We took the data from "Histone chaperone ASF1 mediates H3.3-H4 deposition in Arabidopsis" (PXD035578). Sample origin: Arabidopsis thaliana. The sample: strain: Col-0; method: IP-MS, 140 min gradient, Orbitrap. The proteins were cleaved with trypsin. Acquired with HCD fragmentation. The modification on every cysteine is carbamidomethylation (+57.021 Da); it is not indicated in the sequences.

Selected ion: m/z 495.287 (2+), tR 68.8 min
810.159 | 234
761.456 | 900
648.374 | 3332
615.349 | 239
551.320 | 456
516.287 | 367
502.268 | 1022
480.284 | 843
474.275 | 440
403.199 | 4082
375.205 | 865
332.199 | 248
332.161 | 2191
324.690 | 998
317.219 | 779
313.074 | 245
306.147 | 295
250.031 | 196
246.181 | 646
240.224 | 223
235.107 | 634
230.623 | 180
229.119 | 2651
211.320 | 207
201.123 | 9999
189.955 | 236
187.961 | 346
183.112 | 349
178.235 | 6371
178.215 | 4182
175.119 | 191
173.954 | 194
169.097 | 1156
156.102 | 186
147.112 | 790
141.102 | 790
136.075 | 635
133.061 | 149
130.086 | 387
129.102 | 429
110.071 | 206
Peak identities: 129.10 (y1-H2O+) | 130.09 (y1-NH3+) | 136.08 (Y immonium) | 141.10 (int. PA-CO) | 147.11 (y1+) | 169.10 (int. PA) | 201.12 (a2+) | 229.12 (b2+) | 235.11 (int. AY) | 246.18 (y2+) | 306.15 (int. AYA) | 317.22 (y3+) | 324.69 (y6++) | 332.16 (int. PAY) | 403.20 (int. PAYA) | 480.28 (y4+) | 502.27 (int. PAYAV) | 551.32 (y5+) | 648.37 (y6+) | 761.46 (y7+)
Plausible peptides:
* DILPAYAVK (firm, 99%)
Molecular formula: C47H76N10O13
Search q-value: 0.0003
Neutral mass: 988.559 Da
Order not fixed by the main ion series: D1-I2